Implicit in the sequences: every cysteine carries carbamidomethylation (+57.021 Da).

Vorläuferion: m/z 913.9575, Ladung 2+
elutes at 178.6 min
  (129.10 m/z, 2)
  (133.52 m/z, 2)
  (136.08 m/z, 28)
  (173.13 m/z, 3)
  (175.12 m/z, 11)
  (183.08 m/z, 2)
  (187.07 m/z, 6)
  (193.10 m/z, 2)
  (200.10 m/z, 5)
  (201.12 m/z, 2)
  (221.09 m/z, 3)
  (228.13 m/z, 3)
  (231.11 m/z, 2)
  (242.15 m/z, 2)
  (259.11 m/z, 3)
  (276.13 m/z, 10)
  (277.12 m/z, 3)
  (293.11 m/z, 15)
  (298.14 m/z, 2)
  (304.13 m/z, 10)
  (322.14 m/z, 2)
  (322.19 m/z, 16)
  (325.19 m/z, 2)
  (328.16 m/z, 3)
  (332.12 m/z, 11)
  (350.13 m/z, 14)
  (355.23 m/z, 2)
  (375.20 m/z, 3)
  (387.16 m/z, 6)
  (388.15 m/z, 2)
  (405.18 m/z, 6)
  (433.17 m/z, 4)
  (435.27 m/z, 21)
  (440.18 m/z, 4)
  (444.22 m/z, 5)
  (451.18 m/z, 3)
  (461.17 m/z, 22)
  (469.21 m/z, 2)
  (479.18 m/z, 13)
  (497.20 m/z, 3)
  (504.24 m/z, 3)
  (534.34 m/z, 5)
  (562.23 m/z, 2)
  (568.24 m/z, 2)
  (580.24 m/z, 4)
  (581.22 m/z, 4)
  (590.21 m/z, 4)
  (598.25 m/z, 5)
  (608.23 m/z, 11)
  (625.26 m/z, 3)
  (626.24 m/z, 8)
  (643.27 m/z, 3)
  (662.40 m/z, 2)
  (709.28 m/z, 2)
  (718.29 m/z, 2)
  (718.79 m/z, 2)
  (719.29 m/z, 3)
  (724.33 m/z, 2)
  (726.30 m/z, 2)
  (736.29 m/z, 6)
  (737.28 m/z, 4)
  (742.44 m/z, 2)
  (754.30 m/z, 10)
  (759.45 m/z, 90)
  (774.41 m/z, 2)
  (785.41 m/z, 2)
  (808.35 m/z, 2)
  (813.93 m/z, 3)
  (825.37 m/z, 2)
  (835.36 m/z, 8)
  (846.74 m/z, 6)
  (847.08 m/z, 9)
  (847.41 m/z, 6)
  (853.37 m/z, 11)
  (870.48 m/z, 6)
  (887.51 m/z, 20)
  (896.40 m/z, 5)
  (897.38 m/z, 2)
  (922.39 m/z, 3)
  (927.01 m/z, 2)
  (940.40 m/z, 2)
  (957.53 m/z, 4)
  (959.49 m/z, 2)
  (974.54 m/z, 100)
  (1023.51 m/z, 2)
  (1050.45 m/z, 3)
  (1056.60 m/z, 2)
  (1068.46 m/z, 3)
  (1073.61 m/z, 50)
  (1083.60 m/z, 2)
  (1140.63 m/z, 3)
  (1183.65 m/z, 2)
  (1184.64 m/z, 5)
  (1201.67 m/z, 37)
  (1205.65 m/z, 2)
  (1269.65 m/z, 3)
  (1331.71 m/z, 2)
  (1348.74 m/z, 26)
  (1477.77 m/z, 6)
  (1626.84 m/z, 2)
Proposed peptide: EGYEFQVSQPQVIFR
Certainty: 99%
Not ruled out: -
Elemental formula: C84H123N21O25
Theoretical neutral mass: 1825.8999 Da
Share of listed intensity explained: 82%
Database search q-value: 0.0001
Observed mass: 1825.900 Da
Labelled peaks: 175.12 (y1 +R); 322.19 (y2 +F); 435.27 (y3 +I); 534.34 (y4 +V); 662.40 (y5 +Q); 759.45 (y6 +P); 887.51 (y7 +Q); 974.54 (y8 +S); 1073.61 (y9 +V); 1201.67 (y10 +Q); 1348.74 (y11 +F); 1477.77 (y12 +E); 187.07 (b2 +EG); 350.13 (b3 +Y); 479.18 (b4 +E); 626.24 (b5 +F); 754.30 (b6 +Q); 853.37 (b7 +V); 940.40 (b8 +S); 1068.46 (b9 +Q); 870.48 (y7-NH3); 1183.65 (y10-H2O); 1184.64 (y10-NH3); 1331.71 (y11-NH3); 332.12 (b3-H2O); 461.17 (b4-H2O); 608.23 (b5-H2O); 736.29 (b6-H2O); 737.28 (b6-NH3); 835.36 (b7-H2O); 922.39 (b8-H2O); 1050.45 (b9-H2O); 322.14 (a3); 451.18 (a4); 598.25 (a5); 726.30 (a6); 825.37 (a7); 193.10 (internal GY-CO); 221.09 (internal GY); 228.13 (internal QV); 259.11 (internal EF-H2O); 276.13 (internal FQ); 277.12 (internal EF); 293.11 (internal YE); 325.19 (internal PQV); 375.20 (internal FQV); 387.16 (internal EFQ-H2O); 405.18 (internal EFQ); 440.18 (internal YEF); 497.20 (internal GYEF); 504.24 (internal EFQV); 568.24 (internal YEFQ); 136.08 (imm Y)

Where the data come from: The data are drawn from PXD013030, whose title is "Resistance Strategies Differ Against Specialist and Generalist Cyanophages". Recorded for this sample: organism: Synechococcus; treatment: cyanophage infection. Proteolysis was carried out with trypsin. Instrument used: Q Exactive. Fragmentation used: HCD.